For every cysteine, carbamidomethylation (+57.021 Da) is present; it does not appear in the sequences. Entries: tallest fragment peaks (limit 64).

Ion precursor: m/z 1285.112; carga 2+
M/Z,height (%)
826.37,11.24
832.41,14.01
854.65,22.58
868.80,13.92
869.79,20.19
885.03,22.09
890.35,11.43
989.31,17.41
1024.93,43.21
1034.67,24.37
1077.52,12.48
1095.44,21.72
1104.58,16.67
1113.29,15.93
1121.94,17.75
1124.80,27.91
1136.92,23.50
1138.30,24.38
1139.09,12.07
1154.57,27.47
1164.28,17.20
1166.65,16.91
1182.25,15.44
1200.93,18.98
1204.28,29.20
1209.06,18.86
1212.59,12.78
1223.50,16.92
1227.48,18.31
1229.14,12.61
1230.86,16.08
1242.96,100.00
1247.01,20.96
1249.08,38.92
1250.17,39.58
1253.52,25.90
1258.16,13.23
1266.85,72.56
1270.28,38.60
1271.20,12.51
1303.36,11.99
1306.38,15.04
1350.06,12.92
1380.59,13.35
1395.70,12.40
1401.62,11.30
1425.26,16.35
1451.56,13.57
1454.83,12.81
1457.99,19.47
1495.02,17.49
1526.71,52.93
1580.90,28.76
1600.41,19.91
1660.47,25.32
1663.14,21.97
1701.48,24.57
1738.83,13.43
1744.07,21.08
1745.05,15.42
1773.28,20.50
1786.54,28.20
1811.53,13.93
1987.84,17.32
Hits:
* IPELEEDYGQEAAEYLSSLIGDK (0.90)
Modifications: none
Taxon: Ceratopteris richardii
Precursor neutral mass: 2568.209 Da
Annotation: y8 = 832.41 | y10 = 1124.80 | y12 = 1266.85 | y13 = 1395.70 | y15 = 1580.90 | y16 = 1744.07 | b7 = 826.37 | y16 isotope = 1745.05

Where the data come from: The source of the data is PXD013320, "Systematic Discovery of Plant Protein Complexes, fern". The analysed material came from Ceratopteris richardii. The sample: run type: fraction series; material: frond extract; extract: native extract, size exclusion chromatography. Proteolytic enzyme: trypsin. Recorded on Orbitrap Fusion. Low-resolution MS/MS; allow 0.5 m/z on fragment masses.